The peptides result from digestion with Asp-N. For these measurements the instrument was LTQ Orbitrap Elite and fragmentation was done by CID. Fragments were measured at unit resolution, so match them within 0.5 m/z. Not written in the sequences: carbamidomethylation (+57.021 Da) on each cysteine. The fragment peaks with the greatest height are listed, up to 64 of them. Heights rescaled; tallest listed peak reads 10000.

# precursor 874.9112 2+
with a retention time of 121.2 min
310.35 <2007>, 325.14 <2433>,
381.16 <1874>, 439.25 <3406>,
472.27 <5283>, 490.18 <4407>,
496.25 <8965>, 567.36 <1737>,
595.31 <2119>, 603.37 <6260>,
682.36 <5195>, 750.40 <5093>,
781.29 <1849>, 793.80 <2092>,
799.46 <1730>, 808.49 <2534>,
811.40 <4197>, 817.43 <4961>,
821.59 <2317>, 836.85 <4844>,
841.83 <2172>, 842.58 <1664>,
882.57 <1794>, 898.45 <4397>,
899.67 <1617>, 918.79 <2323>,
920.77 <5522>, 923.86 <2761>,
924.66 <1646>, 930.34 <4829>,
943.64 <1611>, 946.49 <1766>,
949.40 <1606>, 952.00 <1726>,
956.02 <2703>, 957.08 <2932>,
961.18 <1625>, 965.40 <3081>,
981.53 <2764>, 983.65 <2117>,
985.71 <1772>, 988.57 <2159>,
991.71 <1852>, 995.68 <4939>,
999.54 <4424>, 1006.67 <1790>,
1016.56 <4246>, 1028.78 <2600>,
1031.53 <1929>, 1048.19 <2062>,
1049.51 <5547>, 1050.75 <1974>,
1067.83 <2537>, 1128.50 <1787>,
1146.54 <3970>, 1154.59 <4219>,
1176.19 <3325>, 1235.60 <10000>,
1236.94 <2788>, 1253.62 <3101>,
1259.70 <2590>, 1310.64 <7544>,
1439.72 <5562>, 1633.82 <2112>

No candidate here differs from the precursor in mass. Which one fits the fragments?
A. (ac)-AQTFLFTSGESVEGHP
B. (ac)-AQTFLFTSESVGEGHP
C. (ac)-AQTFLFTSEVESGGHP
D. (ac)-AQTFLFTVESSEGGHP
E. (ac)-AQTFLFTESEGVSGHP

Pick B, (ac)-AQTFLFTSESVGEGHP. Matched b and y ions stand at 15 for A, 20 for B, 14 for C, 14 for D and 15 for E.

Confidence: 99%
Peak annotations: 310.35 (y3), 325.14 (b3-H2O), 439.25 (y4), 472.27 (b4-H2O), 490.18 (b4), 496.25 (y5), 595.31 (y6), 603.37 (b5), 682.36 (y7), 750.40 (b6), 811.40 (y8), 817.43 (b15²⁺), 898.45 (y9), 981.53 (y10-H2O), 999.54 (y10), 1049.51 (b9-H2O), 1128.50 (y11-H2O), 1146.54 (y11), 1154.59 (b10), 1235.60 (b11-H2O), 1253.62 (b11), 1259.70 (y12), 1310.64 (b12), 1439.72 (b13), 1633.82 (b15)